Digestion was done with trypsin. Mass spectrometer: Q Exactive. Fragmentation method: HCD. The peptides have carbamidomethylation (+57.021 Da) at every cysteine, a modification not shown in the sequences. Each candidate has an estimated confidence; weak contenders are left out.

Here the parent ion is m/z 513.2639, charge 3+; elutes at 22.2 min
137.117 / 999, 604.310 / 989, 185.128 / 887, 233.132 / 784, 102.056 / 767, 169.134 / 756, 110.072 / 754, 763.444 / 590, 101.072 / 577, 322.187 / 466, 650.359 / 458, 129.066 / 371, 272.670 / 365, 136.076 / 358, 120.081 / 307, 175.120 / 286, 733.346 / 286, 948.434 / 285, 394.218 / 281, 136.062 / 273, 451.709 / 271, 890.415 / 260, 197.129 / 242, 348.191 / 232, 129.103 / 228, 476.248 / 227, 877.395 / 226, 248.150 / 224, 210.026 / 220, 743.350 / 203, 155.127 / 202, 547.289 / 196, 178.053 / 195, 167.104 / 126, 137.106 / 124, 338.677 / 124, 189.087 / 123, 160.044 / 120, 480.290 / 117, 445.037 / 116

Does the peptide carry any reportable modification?
Yes. Reportable: a heavy SILAC label on K2 and a heavy SILAC label on R14.

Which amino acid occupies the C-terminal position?
It is arginine (R).

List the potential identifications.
{"EK[Label:13C(6)15N(2)]QPVAGSEGAQYR[Label:13C(6)15N(4)]": "very strong, 99%"}

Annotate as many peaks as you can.
101.072 imm(Q)
102.056 a1
136.076 imm(Y)
185.128 y1
248.150 b2-H2O
322.187 b6-H2O^2
348.191 y2
394.218 b3
476.248 y3
547.289 y4
604.310 y5
733.346 y6
877.395 y8
948.434 y9

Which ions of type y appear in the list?
y1, y2, y3, y4, y5, y6, y8 and y9.

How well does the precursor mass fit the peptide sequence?
Expected m/z 513.2623; deviation +3.1 ppm.

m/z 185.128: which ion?
The peak at m/z 185.128 comes from y1, that is, the last residue (R), charge 1+.

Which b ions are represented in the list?
b3.